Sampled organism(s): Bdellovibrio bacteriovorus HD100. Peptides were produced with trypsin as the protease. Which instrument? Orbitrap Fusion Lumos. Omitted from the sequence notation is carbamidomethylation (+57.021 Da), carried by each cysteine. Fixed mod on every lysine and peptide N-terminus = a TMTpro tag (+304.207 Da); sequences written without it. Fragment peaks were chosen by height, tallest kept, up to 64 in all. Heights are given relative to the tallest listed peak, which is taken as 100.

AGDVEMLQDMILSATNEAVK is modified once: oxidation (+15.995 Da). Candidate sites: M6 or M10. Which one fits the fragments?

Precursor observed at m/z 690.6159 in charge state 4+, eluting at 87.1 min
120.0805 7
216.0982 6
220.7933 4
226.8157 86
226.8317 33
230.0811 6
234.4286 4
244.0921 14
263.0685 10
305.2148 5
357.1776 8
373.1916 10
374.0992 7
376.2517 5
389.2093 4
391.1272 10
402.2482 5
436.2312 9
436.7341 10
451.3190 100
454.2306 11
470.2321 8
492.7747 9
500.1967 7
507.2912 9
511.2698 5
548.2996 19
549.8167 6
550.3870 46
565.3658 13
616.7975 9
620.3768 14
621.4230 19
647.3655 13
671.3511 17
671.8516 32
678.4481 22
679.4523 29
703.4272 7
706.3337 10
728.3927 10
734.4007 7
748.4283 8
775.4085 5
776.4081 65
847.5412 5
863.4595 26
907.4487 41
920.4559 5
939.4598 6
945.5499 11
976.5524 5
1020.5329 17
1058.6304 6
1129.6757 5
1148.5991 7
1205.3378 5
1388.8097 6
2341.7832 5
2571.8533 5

The modification is on M10: AGDVEMLQDM[Oxidation]ILSATNEAVK. Fits M10, not M6: b6 at 907.4487, b7 at 1020.5329 and b8 at 1148.5991.

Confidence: 0.99
Annotation: {"cleaved tag": 305.2148, "internal-LQD": 357.1776, "internal-MLQ": 373.1916, "b1": 376.2517, "internal-QDM[Oxidation]": 391.1272, "y1": 451.3190, "b3": 548.2996, "y2": 550.3870, "y3": 621.4230, "b4": 647.3655, "b5": 776.4081, "b6": 907.4487, "b7": 1020.5329, "b8": 1148.5991}